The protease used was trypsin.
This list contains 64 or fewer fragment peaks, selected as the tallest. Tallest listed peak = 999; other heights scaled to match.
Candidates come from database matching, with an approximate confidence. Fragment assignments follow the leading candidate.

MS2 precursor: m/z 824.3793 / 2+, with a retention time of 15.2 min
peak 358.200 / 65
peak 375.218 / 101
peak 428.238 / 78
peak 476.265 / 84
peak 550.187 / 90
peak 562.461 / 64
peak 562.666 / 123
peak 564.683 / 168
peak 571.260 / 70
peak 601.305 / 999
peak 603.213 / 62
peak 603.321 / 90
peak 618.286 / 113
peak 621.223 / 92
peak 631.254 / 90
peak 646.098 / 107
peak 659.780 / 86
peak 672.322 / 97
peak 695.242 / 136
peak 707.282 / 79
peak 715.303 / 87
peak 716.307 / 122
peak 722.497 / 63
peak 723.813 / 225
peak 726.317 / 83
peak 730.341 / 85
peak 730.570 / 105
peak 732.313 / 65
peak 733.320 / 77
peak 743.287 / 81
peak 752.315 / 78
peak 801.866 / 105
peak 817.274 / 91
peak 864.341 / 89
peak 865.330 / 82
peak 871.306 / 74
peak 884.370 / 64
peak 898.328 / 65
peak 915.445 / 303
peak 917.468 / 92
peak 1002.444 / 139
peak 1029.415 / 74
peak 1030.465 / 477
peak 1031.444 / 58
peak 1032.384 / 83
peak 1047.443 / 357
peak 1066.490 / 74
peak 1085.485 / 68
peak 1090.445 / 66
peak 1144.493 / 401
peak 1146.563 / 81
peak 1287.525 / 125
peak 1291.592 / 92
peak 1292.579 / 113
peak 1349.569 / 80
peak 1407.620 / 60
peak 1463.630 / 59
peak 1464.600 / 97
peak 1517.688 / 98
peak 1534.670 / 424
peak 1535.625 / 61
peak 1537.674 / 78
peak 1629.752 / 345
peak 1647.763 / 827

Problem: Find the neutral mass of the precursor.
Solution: Subtract 1.00728 from the m/z and multiply the result by 2: 1646.744 Da.

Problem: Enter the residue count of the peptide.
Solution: Its length is 14 residues.

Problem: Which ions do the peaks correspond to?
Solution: y5 601.305, y7 +WQ 915.445, y8 +D 1030.465, y10 +FN 1291.592, y12 +GD 1463.630, y12^2 732.313, y13 +A 1534.670, b6 618.286, b7 +D 733.320, b9 +WQ 1047.443, b10 +P 1144.493, y12-17^2 723.813, b7-18 715.303

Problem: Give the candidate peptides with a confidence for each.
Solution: IAGDFNDWQPEPMK, 99%

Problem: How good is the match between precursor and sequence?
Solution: The calculated m/z is 824.3772, so the error is +2.5 ppm.

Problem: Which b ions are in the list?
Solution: b6, b7, b9 and b10.